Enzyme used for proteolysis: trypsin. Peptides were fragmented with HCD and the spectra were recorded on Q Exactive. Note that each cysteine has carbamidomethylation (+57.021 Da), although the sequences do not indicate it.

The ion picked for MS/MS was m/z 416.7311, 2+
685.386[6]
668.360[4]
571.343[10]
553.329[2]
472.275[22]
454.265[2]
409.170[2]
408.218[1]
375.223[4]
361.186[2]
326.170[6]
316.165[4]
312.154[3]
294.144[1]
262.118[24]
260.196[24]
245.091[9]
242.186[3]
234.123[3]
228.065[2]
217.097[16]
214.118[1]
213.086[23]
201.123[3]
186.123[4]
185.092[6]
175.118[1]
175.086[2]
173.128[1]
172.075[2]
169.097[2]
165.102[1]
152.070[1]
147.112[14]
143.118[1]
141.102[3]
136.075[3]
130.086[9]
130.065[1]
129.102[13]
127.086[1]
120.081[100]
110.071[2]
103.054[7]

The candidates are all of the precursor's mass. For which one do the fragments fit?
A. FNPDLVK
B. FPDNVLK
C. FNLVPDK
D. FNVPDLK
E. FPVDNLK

Choose D, FNVPDLK.

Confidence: 99%
Identified fragments: Imm-F (120.081) | y1-H2O (129.102) | y1-NH3 (130.086) | y1 (147.112) | int PD-CO (185.092) | int NV-CO (186.123) | int PD (213.086) | int NV (214.118) | a2 (234.123) | y2-H2O (242.186) | b2-NH3 (245.091) | y2 (260.196) | b2 (262.118) | int VPD (312.154) | int PDL (326.170) | b3 (361.186) | y3 (375.223) | p-NH3²⁺ (408.218) | y4-H2O (454.265) | y4 (472.275) | y5-H2O (553.329) | y5 (571.343) | y6-NH3 (668.360) | y6 (685.386)